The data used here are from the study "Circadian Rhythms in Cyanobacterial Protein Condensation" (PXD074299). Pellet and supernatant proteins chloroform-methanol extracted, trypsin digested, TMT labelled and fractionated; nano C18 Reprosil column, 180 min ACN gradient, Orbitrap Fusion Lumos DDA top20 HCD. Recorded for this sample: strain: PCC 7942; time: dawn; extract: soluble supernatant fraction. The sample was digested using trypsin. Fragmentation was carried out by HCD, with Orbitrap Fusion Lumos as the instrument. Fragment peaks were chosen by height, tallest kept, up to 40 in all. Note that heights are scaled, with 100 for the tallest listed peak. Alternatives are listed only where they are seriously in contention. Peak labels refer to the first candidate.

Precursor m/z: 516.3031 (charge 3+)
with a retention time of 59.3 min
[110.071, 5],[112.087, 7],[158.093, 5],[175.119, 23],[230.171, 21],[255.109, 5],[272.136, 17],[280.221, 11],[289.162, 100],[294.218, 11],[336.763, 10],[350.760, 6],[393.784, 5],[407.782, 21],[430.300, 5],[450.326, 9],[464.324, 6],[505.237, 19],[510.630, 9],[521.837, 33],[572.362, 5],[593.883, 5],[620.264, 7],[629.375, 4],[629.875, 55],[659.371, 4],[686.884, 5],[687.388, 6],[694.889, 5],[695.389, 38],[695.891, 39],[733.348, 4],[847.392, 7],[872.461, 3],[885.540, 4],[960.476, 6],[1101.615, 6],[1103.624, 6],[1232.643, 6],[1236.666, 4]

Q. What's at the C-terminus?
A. R (arginine).

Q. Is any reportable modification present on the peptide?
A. Yes, it is modified: a TMT 6/10/11-plex tag on the N-terminus and a TMT 6/10/11-plex tag on K1.

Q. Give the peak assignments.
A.
- y(1) +R, 175.119
- y(2) +N, 289.162
- y(4) +TD, 505.237
- y(5) +D, 620.264
- y(6) +I, 733.348
- y(7) +N, 847.392
- y(8) +I, 960.476
- b(1)(2+) +[TMT6plex]-K[TMT6plex], 294.218
- b(2)(2+) +I, 350.760
- b(3)(2+) +N, 407.782
- b(4)(2+) +I, 464.324
- b(5)(2+) +D, 521.837
- b(6)(2+) +T, 572.362
- b(7)(2+) +D, 629.875
- y(1)-17, 158.093
- y(2)-17, 272.136
- parent-17(3+), 510.630
- imm. R-17, 112.087
- cleaved tag, 230.171

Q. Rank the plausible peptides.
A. [TMT6plex]-K[TMT6plex]INIDTDNR
Match probability: 99%
Other contenders: none close